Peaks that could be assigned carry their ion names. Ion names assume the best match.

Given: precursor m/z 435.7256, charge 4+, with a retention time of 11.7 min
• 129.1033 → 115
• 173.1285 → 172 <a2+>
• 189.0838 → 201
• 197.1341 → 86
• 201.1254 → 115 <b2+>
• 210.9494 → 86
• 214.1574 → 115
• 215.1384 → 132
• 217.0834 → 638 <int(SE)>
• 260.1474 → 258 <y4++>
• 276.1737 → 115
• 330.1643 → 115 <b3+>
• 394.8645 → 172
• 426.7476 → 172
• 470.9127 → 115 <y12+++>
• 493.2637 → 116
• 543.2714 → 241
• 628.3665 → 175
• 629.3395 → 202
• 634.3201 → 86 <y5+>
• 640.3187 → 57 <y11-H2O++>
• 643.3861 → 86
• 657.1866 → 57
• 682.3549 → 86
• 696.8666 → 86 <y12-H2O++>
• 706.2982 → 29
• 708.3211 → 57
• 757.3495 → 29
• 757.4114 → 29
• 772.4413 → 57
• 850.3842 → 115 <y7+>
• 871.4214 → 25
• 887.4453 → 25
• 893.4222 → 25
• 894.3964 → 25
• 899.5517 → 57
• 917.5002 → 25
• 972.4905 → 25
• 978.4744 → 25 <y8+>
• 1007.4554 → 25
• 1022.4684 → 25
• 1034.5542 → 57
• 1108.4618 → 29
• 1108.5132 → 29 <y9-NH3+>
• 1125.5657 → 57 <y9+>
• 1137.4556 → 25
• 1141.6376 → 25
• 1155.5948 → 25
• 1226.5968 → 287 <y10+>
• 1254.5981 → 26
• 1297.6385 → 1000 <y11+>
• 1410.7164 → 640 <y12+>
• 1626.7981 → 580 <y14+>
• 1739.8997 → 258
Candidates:
- ISELATFKSEDDKTR, confident
Mods: none | Elemental formula: C74H122N20O28 | Calculated monoisotopic mass: 1738.8737 Da | Share of listed intensity explained: 59% | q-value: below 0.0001 | Precursor neutral mass: 1738.873 Da | Order not shown by the fragments: S9-E10, D12-R15

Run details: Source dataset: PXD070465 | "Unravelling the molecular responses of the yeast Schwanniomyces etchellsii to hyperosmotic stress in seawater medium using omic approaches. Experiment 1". The sample: organism: Schwanniomyces etchellsii; strain: CECT 11406; material: yeast cells. Digestion protease: trypsin. The instrument used was TripleTOF 6600+.